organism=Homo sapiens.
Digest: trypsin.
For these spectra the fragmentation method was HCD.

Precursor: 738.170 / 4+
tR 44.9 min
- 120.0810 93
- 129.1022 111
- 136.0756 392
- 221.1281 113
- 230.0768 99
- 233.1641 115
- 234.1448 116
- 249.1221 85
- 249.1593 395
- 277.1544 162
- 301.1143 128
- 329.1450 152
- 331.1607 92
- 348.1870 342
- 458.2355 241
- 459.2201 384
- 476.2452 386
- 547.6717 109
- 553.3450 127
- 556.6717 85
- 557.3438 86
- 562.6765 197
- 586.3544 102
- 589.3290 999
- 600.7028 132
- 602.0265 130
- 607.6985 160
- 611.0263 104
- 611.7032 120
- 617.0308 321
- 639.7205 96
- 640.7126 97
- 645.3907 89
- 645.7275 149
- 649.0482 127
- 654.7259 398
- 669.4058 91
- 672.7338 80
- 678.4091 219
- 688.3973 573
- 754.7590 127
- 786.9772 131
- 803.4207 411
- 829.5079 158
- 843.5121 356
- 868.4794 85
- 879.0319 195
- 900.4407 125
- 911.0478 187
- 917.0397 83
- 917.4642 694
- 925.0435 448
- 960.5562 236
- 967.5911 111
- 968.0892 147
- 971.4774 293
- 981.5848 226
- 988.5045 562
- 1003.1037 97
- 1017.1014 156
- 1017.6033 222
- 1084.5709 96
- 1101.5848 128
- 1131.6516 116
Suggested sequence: ELRKAKSNRKLTFLYLANDVIQNSK
Certainty: strong, 90%
Not ruled out: n/a
Mods: none | Molecular formula: C131H221N39O38 | Matched intensity: 74% | Bonds covered: 10 of 24 | From protein: Regulation of nuclear pre-mRNA domain-containing protein 1B (RPRD1B, Q9NQG5) | Protein positions: 47-71 | Neutral mass: 2948.651 Da | Stretches of unproven order: E1-L14, S24-K25
Fragment assignments:
589.33 y5
917.46 y8
688.40 y6
988.50 y9
925.04 b15^2
803.42 y7
654.73 b16^3
249.16 internal-LY-CO
136.08 imm. Y
476.25 y4
459.22 y4-NH3
843.51 b14^2
348.19 y3
617.03 b15^3
971.48 y9-NH3
458.24 y4-H2O
981.58 b16^2
1017.60 b17^2 iso1
678.41 b17^3
562.68 b14^3
277.15 internal-LY
1017.10 b17^2
329.15 internal-NDV
1101.58 y10
301.11 internal-AND
754.76 b19^3
900.44 y8-NH3
234.14 y2
221.13 internal-TF-CO
129.10 y1-H2O
230.08 internal-ND
1084.57 y10-NH3
120.08 imm. F
331.16 y3-NH3
249.12 internal-TF